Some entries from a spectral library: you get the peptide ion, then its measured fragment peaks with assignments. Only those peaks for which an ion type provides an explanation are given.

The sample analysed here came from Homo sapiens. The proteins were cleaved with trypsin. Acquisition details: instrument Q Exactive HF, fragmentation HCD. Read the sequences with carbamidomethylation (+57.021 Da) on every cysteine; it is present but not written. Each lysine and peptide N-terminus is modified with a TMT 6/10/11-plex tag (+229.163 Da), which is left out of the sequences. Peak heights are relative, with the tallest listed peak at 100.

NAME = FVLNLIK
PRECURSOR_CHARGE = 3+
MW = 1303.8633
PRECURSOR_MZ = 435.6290
120.081 ... 4 <Imm-F>
200.140 ... 4 <internal LN-CO>
228.134 ... 3 <internal LN>
230.170 ... 36 <intact tag>
349.243 ... 12 <a(1)>
359.249 ... 3 <y(1)-NH3>
376.276 ... 100 <y(1)>
377.239 ... 54 <b(1)>
448.312 ... 15 <a(2)>
476.307 ... 85 <b(2)>
489.360 ... 41 <y(2)>
561.396 ... 6 <a(3)>
589.391 ... 40 <b(3)>
602.444 ... 6 <y(3)>
675.439 ... 9 <a(4)>
703.434 ... 48 <b(4)>
788.524 ... 2 <a(5)>
816.518 ... 3 <b(5)>
$$$$
P(correct): 99%

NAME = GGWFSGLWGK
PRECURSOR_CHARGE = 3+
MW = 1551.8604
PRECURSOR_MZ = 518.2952
120.081 ... 75 <Imm-F>
159.092 ... 93 <Imm-W>
230.170 ... 72 <intact tag>
287.192 ... 6 <b(1)>
301.679 ... 17 <y(3)-NH3++>
316.218 ... 5 <a(2)>
344.213 ... 20 <b(2)>
376.276 ... 37 <y(1)>
433.297 ... 100 <y(2)>
502.298 ... 27 <a(3)>
530.293 ... 42 <b(3)>
619.378 ... 33 <y(3)>
649.366 ... 12 <a(4)>
677.361 ... 22 <b(4)>
736.398 ... 8 <a(5)>
746.384 ... 5 <b(5)-H2O>
764.393 ... 23 <b(5)>
793.420 ... 11 <a(6)>
803.405 ... 9 <b(6)-H2O>
821.415 ... 44 <b(6)>
$$$$
P(correct): 99%

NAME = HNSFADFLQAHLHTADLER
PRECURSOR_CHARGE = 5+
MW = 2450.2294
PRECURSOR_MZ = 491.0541
110.072 ... 43 <Imm-H>
120.081 ... 100 <Imm-F>
158.092 ... 4 <y(1)-NH3>
175.119 ... 18 <y(1)>
181.108 ... 4 <internal AH-CO>
184.118 ... 4 <b(1)++>
207.113 ... 8 <internal SF-CO>
209.103 ... 11 <internal AH>
223.155 ... 9 <internal HL-CO>
230.170 ... 28 <intact tag>
235.108 ... 10 <internal SF>
241.140 ... 11 <b(2)++>
251.150 ... 12 <internal HL>
263.103 ... 3 <internal DF>
275.650 ... 12 <b(3)-H2O++>
284.656 ... 20 <b(3)++>
304.161 ... 4 <y(2)>
322.187 ... 6 <internal AHL>
334.140 ... 5 <internal FAD>
337.162 ... 5 <internal QAH>
339.234 ... 7 <a(1)>
349.185 ... 5 <b(4)-H2O++>
358.190 ... 5 <b(4)++>
367.229 ... 24 <b(1)>
417.246 ... 24 <y(3)>
442.217 ... 4 <b(6)-H2O++>
442.707 ... 4 <b(6)-NH3++>
451.222 ... 21 <b(6)++>
481.272 ... 9 <b(2)>
532.273 ... 11 <y(4)>
550.294 ... 5 <b(3)-H2O>
568.304 ... 12 <b(3)>
603.310 ... 8 <y(5)>
704.357 ... 12 <y(6)>
823.406 ... 7 <y(7)-H2O>
841.416 ... 21 <y(7)>
901.437 ... 16 <b(6)>
954.501 ... 10 <y(8)>
1091.560 ... 3 <y(9)>
$$$$
P(correct): 99%

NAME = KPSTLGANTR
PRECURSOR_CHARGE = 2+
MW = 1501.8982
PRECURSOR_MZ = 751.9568
112.087 ... 4 <Imm-R-NH3>
158.092 ... 7 <y(1)-NH3>
175.119 ... 24 <y(1)>
230.170 ... 100 <intact tag>
259.140 ... 5 <y(2)-NH3>
276.167 ... 8 <y(2)>
373.183 ... 8 <y(3)-NH3>
493.325 ... 8 <b(5)++>
518.268 ... 4 <y(5)>
521.837 ... 18 <b(6)++>
557.355 ... 7 <b(7)++>
559.433 ... 36 <a(1)>
587.428 ... 61 <b(1)>
614.377 ... 14 <b(8)++>
631.352 ... 6 <y(6)>
742.951 ... 6 <prec-H2O++>
743.443 ... 13 <prec-NH3++>
872.560 ... 4 <b(4)>
898.474 ... 5 <y(9)-H2O>
899.457 ... 10 <y(9)-NH3>
916.485 ... 86 <y(9)>
985.646 ... 5 <b(5)>
1042.666 ... 4 <b(6)>
1113.703 ... 4 <b(7)>
1227.747 ... 6 <b(8)>
$$$$
P(correct): 99%

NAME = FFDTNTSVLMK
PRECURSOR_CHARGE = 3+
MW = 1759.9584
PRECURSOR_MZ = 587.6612
120.081 ... 25 <Imm-F>
198.087 ... 9 <internal TN-H2O>
216.098 ... 4 <internal TN>
230.170 ... 69 <intact tag>
349.243 ... 8 <a(1)>
376.276 ... 98 <y(1)>
377.238 ... 27 <b(1)>
496.312 ... 6 <a(2)>
507.316 ... 90 <y(2)>
524.307 ... 28 <b(2)>
620.400 ... 63 <y(3)>
639.334 ... 100 <b(3)>
712.387 ... 6 <a(4)>
719.469 ... 13 <y(4)>
722.370 ... 15 <b(4)-H2O>
740.382 ... 37 <b(4)>
806.501 ... 5 <y(5)>
826.430 ... 5 <a(5)>
854.425 ... 30 <b(5)>
927.480 ... 4 <a(6)>
937.462 ... 7 <b(6)-H2O>
955.474 ... 5 <b(6)>
1024.494 ... 21 <b(7)-H2O>
1042.506 ... 6 <b(7)>
$$$$
P(correct): 99%

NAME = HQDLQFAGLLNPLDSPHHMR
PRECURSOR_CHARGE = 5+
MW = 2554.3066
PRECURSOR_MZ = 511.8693
110.072 ... 27 <Imm-H>
120.081 ... 56 <Imm-F>
175.119 ... 20 <y(1)>
183.149 ... 35 <internal PL-CO>
207.124 ... 4 <internal PH-CO>
211.144 ... 11 <internal PL>
219.113 ... 9 <internal FA>
222.113 ... 5 <y(3)++>
228.135 ... 6 <internal LN>
230.170 ... 19 <intact tag>
235.119 ... 9 <internal PH>
269.107 ... 6 <internal HM>
275.125 ... 5 <internal HH>
276.135 ... 8 <internal QF>
290.642 ... 15 <y(4)++>
305.661 ... 52 <b(3)++>
326.171 ... 12 <internal PLD>
339.169 ... 14 <y(5)++>
362.203 ... 25 <b(4)++>
367.229 ... 17 <b(1)>
382.685 ... 8 <y(6)++>
413.203 ... 4 <internal PLDS>
417.228 ... 8 <b(5)-H2O++>
426.192 ... 10 <y(3)-NH3>
426.232 ... 100 <b(5)++>
440.198 ... 8 <y(7)++>
443.219 ... 33 <y(3)>
477.255 ... 7 <y(12)+++>
490.762 ... 7 <b(6)-H2O++>
495.288 ... 8 <b(2)>
496.741 ... 6 <y(8)++>
499.767 ... 37 <b(6)++>
535.286 ... 13 <b(7)++>
545.267 ... 11 <y(9)++>
563.796 ... 15 <b(8)++>
580.278 ... 15 <y(4)>
610.315 ... 44 <b(3)>
677.331 ... 34 <y(5)>
723.399 ... 42 <b(4)>
764.362 ... 41 <y(6)>
851.458 ... 38 <b(5)>
879.389 ... 33 <y(7)>
992.473 ... 11 <y(8)>
1126.586 ... 11 <b(8)>
$$$$
P(correct): 99%